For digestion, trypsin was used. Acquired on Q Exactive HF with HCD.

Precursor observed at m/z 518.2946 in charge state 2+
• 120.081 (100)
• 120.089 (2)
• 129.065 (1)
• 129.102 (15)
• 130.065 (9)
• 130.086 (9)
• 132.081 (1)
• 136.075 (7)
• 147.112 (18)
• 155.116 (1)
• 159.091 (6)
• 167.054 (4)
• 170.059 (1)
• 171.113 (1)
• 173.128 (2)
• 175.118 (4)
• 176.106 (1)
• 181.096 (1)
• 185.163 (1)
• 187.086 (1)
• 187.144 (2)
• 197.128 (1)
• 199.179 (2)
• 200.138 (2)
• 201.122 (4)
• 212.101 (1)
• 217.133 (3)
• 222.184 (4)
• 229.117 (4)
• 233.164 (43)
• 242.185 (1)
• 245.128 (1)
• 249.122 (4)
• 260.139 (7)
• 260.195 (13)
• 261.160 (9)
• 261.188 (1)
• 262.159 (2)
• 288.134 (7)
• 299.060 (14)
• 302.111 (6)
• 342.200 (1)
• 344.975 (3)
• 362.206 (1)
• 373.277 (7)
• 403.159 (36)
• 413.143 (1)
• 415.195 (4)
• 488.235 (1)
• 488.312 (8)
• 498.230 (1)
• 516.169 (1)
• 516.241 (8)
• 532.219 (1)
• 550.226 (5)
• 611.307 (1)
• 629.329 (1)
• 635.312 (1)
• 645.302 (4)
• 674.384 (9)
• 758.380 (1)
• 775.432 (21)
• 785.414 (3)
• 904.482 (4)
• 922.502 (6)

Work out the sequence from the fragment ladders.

Precursor: m/z 518.2946; charge: 2+; neutral mass: 1034.575 Da.

y-ion ladder, read starting at the C-terminus, from H2O plus a proton (19.018):
y1 147.112: +128.094 = K
y2 260.195: +113.083 = L/I
y3 373.277: +113.082 = L/I
y4 488.312: +115.035 = D
y5 674.384: +186.072 = W
y6 775.432: +101.048 = T
y7 922.502: +147.070 = F
From the last y ion up to MH+: 113.08 = L/I

b-ion ladder, read starting at the N-terminus, from a single proton (1.007):
b2 261.160: +260.153 = tentatively F + L/I, order unknown
b3 362.206: +101.046 = T

Peptide match LFTWDILK; calc. mass 1034.580 Da. Caveat: nothing in these steps tells L from I.

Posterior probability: 99%
Interpreted peaks: imm(F) at 120.081 | y1-H2O at 129.102 | y1-NH3 at 130.086 | y1 at 147.112 | imm(W) at 159.091 | internal DI-CO at 201.122 | internal DI at 229.117 | a2 at 233.164 | y2-H2O at 242.185 | internal FT at 249.122 | internal TW-CO at 260.139 | y2 at 260.195 | b2 at 261.160 | internal TW at 288.134 | internal WD at 302.111 | internal DIL at 342.200 | b3 at 362.206 | y3 at 373.277 | internal TWD at 403.159 | internal WDI at 415.195 | y4 at 488.312 | internal TWDI at 516.241 | internal FTWD at 550.226 | b5-H2O at 645.302 | y5 at 674.384 | b6-H2O at 758.380 | y6 at 775.432 | y7-H2O at 904.482 | y7 at 922.502